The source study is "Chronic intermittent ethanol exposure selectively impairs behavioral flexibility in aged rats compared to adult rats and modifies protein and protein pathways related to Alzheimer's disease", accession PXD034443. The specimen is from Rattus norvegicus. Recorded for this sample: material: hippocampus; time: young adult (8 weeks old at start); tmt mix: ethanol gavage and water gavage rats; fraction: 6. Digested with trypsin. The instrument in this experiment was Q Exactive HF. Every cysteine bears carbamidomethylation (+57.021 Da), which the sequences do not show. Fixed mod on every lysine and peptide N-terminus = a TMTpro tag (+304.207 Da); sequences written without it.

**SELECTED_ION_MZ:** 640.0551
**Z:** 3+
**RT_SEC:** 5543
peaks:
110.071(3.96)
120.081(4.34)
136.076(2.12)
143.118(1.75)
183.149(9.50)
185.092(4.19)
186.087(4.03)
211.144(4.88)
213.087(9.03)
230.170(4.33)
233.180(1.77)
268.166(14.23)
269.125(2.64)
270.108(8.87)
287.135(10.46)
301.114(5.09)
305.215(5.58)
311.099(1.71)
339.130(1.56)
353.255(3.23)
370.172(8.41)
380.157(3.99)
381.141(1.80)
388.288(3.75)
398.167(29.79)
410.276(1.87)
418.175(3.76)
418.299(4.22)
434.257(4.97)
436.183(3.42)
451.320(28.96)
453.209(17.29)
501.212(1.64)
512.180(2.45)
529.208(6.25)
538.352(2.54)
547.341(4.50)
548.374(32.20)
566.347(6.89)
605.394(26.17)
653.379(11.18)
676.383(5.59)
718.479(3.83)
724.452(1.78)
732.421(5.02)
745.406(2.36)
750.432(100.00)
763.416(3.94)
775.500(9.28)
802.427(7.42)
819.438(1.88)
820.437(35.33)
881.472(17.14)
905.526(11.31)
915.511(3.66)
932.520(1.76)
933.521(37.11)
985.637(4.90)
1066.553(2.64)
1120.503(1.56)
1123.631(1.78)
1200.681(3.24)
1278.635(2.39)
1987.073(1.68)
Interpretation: EIESGLPLGLGPK, probability 0.99
Elemental formula: C75[13C]14H150N16[15N]4O25 | Share of listed intensity explained: 43% | Bonds covered: 11 of 12 | Source protein: FERM and PDZ domain-containing protein 4 (Frmpd3, A0A8I5ZZJ0) | Residues the ladder does not order: P7-L8
Matched peaks: 268.17 GLP internal; 305.22 intact tag; 434.26 b(1); 451.32 y(1); 547.34 b(2); 548.37 y(2); 605.39 y(3); 676.38 b(3); 718.48 y(4); 745.41 b(4)-H2O; 763.42 b(4); 775.50 y(5); 802.43 b(5)-H2O; 820.44 b(5); 905.53 a(6); 915.51 b(6)-H2O; 933.52 b(6); 985.64 y(7); 1200.68 b(9)